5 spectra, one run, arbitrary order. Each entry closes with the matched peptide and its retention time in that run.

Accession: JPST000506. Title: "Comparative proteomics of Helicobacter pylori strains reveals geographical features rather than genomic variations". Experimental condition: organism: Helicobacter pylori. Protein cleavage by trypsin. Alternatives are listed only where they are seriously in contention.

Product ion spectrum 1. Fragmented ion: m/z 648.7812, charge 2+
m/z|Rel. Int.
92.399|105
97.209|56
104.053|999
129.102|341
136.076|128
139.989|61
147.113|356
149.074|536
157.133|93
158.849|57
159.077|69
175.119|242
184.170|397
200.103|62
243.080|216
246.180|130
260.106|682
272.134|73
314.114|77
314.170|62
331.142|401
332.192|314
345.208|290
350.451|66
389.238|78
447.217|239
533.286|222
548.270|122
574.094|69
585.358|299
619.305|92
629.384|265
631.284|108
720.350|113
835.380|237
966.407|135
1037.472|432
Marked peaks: 104.053 = immonium M, 129.102 = y1-18, 147.113 = y1, 200.103 = internal-QA, 243.080 = b2-17, 260.106 = b2, 314.114 = b3-17, 331.142 = b3, 332.192 = y3, 447.217 = y4, 548.270 = y5, 619.305 = y6, 720.350 = y7, 835.380 = y8, 966.407 = y9
Putative IDs:
1. MQAMDTATN[+0.9840]NAK [high, 95%]
tR = 105.4 min

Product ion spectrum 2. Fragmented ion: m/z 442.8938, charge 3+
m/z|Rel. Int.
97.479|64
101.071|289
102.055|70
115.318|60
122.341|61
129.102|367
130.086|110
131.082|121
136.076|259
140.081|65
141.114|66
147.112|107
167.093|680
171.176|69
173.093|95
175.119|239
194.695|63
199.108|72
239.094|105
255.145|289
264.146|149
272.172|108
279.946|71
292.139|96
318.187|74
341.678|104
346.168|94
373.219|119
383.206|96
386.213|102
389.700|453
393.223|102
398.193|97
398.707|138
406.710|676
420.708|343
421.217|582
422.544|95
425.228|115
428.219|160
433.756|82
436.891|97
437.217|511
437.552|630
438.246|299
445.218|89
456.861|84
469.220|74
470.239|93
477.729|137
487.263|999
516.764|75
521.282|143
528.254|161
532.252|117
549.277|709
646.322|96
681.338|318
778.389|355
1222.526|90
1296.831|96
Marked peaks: 101.071 = immonium Q, 136.076 = immonium Y, 175.119 = y1, 199.108 = internal-TP, 255.145 = y2-17, 264.146 = internal-PH[+57.0215]-28, 272.172 = y2, 292.139 = internal-PH[+57.0215], 373.219 = y3, 389.700 = y6(2+), 393.223 = a3, 420.708 = b6(2+), 421.217 = b3, 436.891 = parent-18(3+), 437.217 = parent-17(3+), 437.552 = parent-17(3+) 13C, 445.218 = y7-17(2+), 469.220 = b7-17(2+), 470.239 = y4-17, 477.729 = b7(2+), 487.263 = y4, 521.282 = a4, 528.254 = b8(2+), 532.252 = b4-17, 549.277 = b4, 646.322 = b5, 681.338 = y5, 778.389 = y6
Putative IDs:
1. RTYQPH[+57.0215]NTPR [high, 90%]
tR = 63.1 min

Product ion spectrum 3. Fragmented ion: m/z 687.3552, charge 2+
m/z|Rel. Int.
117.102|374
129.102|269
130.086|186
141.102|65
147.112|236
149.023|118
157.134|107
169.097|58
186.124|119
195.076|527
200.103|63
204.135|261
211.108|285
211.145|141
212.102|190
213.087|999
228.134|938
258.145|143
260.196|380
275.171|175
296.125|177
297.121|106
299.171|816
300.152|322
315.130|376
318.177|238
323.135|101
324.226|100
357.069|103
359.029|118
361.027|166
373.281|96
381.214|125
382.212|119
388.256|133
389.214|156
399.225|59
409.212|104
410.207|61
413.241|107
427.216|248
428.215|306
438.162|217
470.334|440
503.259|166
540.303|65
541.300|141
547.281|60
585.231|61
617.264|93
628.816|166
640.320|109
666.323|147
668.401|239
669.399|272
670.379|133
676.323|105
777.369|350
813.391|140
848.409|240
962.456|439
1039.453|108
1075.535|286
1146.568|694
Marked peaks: 129.102 = y1-18, 130.086 = y1-17, 147.112 = y1, 211.108 = b2-17, 228.134 = b2, 299.171 = b3, 547.281 = y5, 628.816 = y12-18(2+), 676.323 = y6, 777.369 = y7, 848.409 = y8, 962.456 = y9, 1075.535 = y10, 1146.568 = y11
Putative IDs:
1. VQALNATQ[+0.9840]QNSAK [high, 85%]
2. VQALNATQQN[+0.9840]SAK [very low, 10%]
Same sequence; the site is what is uncertain.
tR = 107.9 min

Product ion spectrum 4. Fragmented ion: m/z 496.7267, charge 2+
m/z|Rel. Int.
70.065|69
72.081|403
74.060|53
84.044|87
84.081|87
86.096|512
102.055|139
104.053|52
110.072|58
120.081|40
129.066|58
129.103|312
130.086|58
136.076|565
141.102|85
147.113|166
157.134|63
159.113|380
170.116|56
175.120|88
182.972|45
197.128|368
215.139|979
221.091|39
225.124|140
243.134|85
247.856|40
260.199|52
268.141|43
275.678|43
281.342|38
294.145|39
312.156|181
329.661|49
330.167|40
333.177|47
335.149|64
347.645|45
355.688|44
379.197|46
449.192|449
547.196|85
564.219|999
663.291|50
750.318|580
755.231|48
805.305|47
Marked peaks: 72.081 = immonium V, 84.044 = immonium E-18, 86.096 = immonium L/I, 102.055 = a1, 175.120 = y1, 215.139 = a2, 225.124 = b2-18, 243.134 = b2, 312.156 = b3-18, 330.167 = b3, 335.149 = y2, 449.192 = y3, 547.196 = y4-17, 564.219 = y4, 663.291 = y5, 750.318 = y6
Putative IDs:
1. EISVN[+0.9840]NC[+57.0215]R [very high, 98%]
tR = 109.4 min

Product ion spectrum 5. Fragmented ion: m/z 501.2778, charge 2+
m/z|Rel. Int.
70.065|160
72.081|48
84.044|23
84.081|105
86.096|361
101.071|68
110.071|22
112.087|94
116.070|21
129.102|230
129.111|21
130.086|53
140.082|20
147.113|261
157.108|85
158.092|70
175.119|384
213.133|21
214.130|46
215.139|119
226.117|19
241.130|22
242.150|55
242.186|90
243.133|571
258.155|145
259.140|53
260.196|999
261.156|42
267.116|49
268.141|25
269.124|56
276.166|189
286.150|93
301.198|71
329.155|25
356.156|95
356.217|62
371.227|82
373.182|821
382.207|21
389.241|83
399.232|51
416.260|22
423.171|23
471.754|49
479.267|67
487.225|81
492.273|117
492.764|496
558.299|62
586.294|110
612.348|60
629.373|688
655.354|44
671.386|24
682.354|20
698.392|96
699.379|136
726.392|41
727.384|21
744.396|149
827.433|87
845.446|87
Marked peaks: 72.081 = immonium V, 84.044 = immonium Q-17, 86.096 = immonium L/I, 101.071 = immonium Q, 112.087 = immonium R-17, 129.111 = a1, 157.108 = y1-18, 158.092 = y1-17, 175.119 = y1, 241.130 = b2-17, 242.150 = internal-LQ, 258.155 = b2, 286.150 = y2-17, 356.156 = b3-17, 373.182 = b3, 399.232 = y3-17, 416.260 = y3, 487.225 = b4, 492.273 = parent-18(2+), 492.764 = parent-17(2+), 558.299 = a5, 586.294 = b5, 612.348 = y5-17, 629.373 = y5, 671.386 = a6, 682.354 = b6-17, 699.379 = b6, 744.396 = y6, 827.433 = b7, 845.446 = y7
Putative IDs:
1. RTN[+0.9840]NVLQR [very high, 99%]
tR = 86.5 min